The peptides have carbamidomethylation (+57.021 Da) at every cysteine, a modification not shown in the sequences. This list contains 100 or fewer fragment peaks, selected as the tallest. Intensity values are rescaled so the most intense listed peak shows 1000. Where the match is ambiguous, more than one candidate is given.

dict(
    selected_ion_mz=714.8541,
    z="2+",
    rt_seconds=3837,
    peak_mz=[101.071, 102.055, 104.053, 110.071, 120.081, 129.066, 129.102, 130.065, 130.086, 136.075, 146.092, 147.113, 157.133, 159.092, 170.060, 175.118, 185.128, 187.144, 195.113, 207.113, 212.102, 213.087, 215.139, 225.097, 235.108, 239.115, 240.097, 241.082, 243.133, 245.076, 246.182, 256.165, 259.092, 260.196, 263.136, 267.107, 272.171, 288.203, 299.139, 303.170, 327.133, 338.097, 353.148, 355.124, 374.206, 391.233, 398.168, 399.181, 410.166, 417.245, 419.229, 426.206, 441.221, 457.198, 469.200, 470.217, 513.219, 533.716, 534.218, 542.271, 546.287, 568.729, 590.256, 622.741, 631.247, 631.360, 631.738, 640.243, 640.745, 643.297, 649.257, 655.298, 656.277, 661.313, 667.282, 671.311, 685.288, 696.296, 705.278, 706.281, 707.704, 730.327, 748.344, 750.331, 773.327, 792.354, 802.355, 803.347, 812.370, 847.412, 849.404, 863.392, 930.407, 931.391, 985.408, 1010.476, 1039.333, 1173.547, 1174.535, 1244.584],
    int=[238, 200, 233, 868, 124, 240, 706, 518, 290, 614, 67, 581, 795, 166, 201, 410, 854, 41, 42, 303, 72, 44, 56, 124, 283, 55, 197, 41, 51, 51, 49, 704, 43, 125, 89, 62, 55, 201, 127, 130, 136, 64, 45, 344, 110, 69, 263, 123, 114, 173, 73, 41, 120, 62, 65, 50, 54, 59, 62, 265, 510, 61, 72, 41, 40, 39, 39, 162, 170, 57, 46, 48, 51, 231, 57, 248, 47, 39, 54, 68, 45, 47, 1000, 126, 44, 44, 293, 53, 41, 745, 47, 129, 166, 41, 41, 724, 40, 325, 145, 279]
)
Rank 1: AIAYYVSN[+0.9840]EELR
Probability: 0.99
Other possibilities: none in contention
Formula: C64H97N15O22; Precursor mass error: +0.3 ppm; Explained intensity: 50%; Cleavages seen: 10 of 11; Taxon: Homo sapiens
Marked peaks: 175.118 -> y1 | 288.203 -> y2 | 417.245 -> y3 | 546.287 -> y4 | 661.313 -> y5 | 748.344 -> y6 | 847.412 -> y7 | 1010.476 -> y8 | 1173.547 -> y9 | 1244.584 -> y10 | 185.128 -> b2 | 256.165 -> b3 | 419.229 -> b4 | 643.297 -> y5-H2O | 157.133 -> a2 | 391.233 -> a4 | 207.113 -> int(AY-CO) | 215.139 -> int(EL-CO) | 235.108 -> int(AY) | 241.082 -> int(EE-H2O) | 243.133 -> int(EL) | 245.076 -> int(N[+0.9840]E) | 259.092 -> int(EE) | 299.139 -> int(YY-CO) | 327.133 -> int(YY) | 398.168 -> int(AYY) | 102.055 -> imm E | 136.075 -> imm Y

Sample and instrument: The material is from Homo sapiens. Experimental condition: strain: K562; treatment: none (nuclear proteome); extract: nuclear extract, FASP digest; method: label-free, SAX fractionation; fraction: SAX pH 3. MS2 fragmentation method: HCD.